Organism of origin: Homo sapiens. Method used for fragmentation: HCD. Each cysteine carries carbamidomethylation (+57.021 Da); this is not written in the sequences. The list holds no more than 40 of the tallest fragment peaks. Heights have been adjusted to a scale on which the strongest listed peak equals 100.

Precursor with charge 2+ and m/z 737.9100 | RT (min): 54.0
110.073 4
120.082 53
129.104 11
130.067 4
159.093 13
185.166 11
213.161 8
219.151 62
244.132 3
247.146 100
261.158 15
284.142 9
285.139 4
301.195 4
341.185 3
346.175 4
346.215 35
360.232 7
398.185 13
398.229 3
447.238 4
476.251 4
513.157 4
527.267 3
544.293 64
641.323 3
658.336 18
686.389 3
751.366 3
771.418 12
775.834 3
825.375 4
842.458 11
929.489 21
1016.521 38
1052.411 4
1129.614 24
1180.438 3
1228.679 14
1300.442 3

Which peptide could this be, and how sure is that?
VFVLSSALNPWNK
Conf.: very strong, 99%

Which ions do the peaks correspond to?
261.16 (y2), 447.24 (y3), 544.29 (y4), 658.34 (y5), 771.42 (y6), 842.46 (y7), 929.49 (y8), 1016.52 (y9), 1129.61 (y10), 1228.68 (y11), 247.15 (b2), 346.22 (b3), 129.10 (y1-H2O), 244.13 (y2-NH3), 527.27 (y4-NH3), 686.39 (b7-H2O), 219.15 (a2), 185.17 (int. VL-CO), 213.16 (int. VL), 284.14 (int. PW), 360.23 (int. FVL), 398.19 (int. NPW), 120.08 (imm(F)), 159.09 (imm(W))

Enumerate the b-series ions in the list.
b2 and b3.

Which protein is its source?
4-hydroxyphenylpyruvate dioxygenase (HPD, P32754), residues 68 to 80.